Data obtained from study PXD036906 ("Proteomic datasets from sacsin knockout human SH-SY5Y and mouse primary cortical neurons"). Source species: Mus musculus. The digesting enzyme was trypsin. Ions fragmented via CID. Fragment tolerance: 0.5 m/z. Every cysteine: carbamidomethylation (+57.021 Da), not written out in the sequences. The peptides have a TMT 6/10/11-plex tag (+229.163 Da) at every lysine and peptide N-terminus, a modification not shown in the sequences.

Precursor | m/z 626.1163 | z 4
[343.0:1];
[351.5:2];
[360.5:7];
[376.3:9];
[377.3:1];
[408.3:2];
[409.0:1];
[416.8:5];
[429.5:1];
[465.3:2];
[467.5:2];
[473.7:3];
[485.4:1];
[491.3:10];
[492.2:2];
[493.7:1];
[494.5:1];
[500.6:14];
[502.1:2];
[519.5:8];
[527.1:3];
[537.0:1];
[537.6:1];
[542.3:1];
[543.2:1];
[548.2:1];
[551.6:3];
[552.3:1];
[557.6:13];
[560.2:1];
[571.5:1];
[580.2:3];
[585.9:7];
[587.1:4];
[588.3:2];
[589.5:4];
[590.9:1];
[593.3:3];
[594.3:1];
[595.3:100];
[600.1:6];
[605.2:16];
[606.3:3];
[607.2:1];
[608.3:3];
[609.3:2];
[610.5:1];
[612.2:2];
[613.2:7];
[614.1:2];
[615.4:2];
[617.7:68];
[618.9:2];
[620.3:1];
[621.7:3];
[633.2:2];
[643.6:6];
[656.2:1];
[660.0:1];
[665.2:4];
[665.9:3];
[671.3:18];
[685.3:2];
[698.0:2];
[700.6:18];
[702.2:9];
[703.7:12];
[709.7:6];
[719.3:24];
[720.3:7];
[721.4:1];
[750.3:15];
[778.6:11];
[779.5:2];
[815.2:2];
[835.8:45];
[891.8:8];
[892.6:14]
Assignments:
  376.3 y(1)
  377.3 y(1) 13C
  491.3 y(2)
  492.2 y(2) 13C
  605.2 y(3)
  606.3 y(3) 13C
  700.6 b(8)^2
  702.2 y(4)-17
  719.3 y(4)
  720.3 y(4) 13C
  750.3 b(9)^2
  778.6 b(10)^2
  835.8 b(11)^2
Match: KWQVTAINVGNINNDK
How sure: firm, 99%
Intensity explained: 30% | Bonds covered: 8 of 15 | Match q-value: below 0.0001 | Protein: Glutamate receptor 2 (Gria2, P23819) | Observed mass: 2500.436 Da | Order not fixed by the main ion series: K1-N8